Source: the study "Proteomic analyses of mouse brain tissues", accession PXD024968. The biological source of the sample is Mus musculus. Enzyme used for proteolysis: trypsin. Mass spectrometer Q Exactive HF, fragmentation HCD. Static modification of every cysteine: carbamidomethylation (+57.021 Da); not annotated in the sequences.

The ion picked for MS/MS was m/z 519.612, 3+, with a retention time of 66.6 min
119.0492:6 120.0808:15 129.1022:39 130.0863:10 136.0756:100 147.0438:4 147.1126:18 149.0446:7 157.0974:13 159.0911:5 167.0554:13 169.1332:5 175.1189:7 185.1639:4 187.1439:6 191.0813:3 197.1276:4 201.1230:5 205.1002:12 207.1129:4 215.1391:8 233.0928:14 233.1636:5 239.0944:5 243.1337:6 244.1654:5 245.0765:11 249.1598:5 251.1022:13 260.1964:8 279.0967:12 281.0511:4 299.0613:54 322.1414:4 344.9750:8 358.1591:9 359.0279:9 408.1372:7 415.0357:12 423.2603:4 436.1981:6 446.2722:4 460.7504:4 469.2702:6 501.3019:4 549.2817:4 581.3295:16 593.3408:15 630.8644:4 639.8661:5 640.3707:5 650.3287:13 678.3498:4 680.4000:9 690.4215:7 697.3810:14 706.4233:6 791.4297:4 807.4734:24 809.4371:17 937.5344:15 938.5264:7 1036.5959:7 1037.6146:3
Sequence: YDEIVKEVSAYIK (confidence 0.99)
Modified residues: none
Formula: C72H113N15O23
Bonds covered: 11 of 12
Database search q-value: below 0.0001
Source protein: Elongation factor 1-alpha 2 (Eef1a2, P62631)
Residues: 167-179
Measured neutral mass: 1555.814 Da
Residues whose order the peaks leave open: S9-A10
Peak identities: y1-H2O at 129.1022; y1-NH3 at 130.0863; imm. Y at 136.0756; y1 at 147.1126; a2 at 251.1022; y2 at 260.1964; b2 at 279.0967; internal SAY at 322.1414; internal DEI at 358.1591; b3 at 408.1372; y3 at 423.2603; y8-NH3^2 at 460.7504; y8^2 at 469.2702; y5 at 581.3295; y11-H2O^2 at 630.8644; y11^2 at 639.8661; y11^2 13C at 640.3707; y6 at 680.4000; y12^2 at 697.3810; y7-H2O at 791.4297; y7 at 809.4371; y8 at 937.5344; y9 at 1036.5959
Likely also present: TMTLFSALR (2+), giving y1 at 175.1189; b2 at 233.0928; y4 at 446.2722; y5 at 593.3408; y6 at 706.4233; y7 at 807.4734